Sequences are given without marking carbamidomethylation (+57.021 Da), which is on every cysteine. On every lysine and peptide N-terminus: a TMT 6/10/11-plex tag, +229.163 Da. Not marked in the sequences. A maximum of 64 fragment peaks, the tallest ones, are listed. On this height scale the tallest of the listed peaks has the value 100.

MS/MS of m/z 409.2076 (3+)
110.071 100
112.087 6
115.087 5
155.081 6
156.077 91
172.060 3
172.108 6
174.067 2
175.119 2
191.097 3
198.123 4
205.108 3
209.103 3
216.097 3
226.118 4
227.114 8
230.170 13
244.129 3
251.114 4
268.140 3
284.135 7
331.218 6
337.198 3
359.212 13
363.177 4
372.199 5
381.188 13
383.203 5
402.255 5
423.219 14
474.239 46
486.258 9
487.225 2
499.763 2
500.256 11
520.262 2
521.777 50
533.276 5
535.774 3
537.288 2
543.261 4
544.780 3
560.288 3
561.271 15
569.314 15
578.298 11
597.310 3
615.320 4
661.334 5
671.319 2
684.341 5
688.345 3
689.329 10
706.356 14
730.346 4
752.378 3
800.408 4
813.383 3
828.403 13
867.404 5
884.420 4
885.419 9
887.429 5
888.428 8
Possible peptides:
- EDSQRPGAH, 99%
Precursor mass error: -3.3 ppm
Intensity explained: 67%
Cleavages seen: 8 of 8
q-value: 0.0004
Observed mass: 1224.601 Da
Peptide ends: one end was not made by the enzyme
Order taken from the database: none
Annotated peaks:
110.071: imm(H)
156.077: y1
474.239: b2
561.271: b3
423.219: b5++
381.188: y4
828.403: b5-NH3
359.212: b1
230.170: whole tag
500.256: b7++
689.329: b4
227.114: y2
284.135: y3
112.087: imm(R-NH3)
331.218: a1
155.081: int PG
661.334: a4
867.404: y8
372.199: int SQR
533.276: a3
543.261: b3-H2O
226.118: int PGA
363.177: y4-H2O
752.378: y7
191.097: y4++
535.774: b8++
216.097: int SQ
209.103: y2-H2O
520.262: y5-NH3
671.319: b4-H2O
537.288: y5
487.225: int DSQR

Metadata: The study covers Homo sapiens and Mus musculus. Digestion protease: trypsin. Which instrument and fragmentation? LTQ Orbitrap and HCD.